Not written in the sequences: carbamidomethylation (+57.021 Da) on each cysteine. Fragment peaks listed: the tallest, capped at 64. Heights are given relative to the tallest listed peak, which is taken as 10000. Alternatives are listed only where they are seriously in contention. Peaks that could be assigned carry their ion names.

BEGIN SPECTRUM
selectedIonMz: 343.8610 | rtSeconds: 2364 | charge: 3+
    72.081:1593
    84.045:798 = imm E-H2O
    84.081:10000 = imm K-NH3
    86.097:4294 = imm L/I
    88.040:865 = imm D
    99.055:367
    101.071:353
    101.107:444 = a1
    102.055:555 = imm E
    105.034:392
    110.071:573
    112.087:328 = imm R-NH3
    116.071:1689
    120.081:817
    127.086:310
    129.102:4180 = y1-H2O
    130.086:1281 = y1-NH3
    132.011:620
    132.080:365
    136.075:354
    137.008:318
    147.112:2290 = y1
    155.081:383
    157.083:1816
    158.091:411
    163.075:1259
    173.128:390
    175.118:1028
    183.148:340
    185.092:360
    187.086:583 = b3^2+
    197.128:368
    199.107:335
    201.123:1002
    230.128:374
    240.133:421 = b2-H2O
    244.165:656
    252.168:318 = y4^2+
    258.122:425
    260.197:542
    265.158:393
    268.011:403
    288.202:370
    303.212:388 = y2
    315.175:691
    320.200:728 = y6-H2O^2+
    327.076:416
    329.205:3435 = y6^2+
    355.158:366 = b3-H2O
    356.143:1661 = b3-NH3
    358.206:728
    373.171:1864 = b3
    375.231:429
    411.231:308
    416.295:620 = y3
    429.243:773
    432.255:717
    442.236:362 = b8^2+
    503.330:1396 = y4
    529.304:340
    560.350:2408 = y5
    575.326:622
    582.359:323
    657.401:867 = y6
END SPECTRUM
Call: KEDPGSLRK (high)
Modified residues: none
Precursor error: -0.3 ppm
Explained intensity: 63%
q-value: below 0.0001
Species: Macaca mulatta
Measured neutral mass: 1028.561 Da

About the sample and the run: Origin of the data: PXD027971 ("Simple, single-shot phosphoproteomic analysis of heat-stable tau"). The study's record names Macaca mulatta and Rattus norvegicus. Heat-stable (boiled, high salt, beta-mercaptoethanol) brain lysate; DTT or TCEP reduction, iodoacetamide alkylation, trypsin digestion, C18 desalting; total or TiO2-enriched phosphopeptides; nanoAcquity C18 140 min gradient, Q Exactive Plus, top-20 DDA HCD. The sample: material: dorsolateral prefrontal cortex; time: 19.5 years of age; age group: aged, low tau phosphorylation; extract: heat-stable fraction, total lysate (unenriched). The protease used was trypsin.